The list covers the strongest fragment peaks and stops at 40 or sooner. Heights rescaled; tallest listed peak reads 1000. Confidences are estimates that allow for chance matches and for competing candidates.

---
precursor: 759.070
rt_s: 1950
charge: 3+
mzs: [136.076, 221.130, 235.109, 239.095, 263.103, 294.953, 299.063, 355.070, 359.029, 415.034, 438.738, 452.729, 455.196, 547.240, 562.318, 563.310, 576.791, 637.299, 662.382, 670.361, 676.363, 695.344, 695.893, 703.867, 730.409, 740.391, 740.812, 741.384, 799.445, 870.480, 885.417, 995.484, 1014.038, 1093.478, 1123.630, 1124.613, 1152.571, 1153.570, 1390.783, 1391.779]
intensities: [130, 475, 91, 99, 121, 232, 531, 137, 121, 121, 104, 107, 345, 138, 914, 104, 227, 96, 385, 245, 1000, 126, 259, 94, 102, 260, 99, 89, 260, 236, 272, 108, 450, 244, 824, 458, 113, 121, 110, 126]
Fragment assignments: [(662.382, "y6"), (799.445, "y7 +H"), (870.480, "y8 +A"), (1123.630, "y11 +PGV"), (562.318, "y11 2+"), (1390.783, "y14 +PGI"), (695.893, "y14 2+"), (1014.038, "y19 2+"), (676.363, "y19 3+"), (885.417, "b7"), (1152.571, "b10 +PGI"), (576.791, "b10 2+"), (221.130, "a2"), (637.299, "int. PQHHH"), (1153.570, "b10 isotope"), (1391.779, "y14 isotope")]
Best match: TFPQHHHPGIPGVAHSVISTR (0.90)
Modifications: none; Chemical formula: C102H155N33O27; Monoisotopic mass: 2274.1770 Da; Explained intensity: 58%; Bonds covered: 6 of 20; From protein: Nuclear factor 1 B-type (NFIB, O00712); Location: 338-358; Species: Homo sapiens; Order not fixed by the main ion series: T1-F2, P3-H7, P8-I10, P11-V13, S16-R21

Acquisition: Organism of origin: Homo sapiens. Dissociation method: HCD.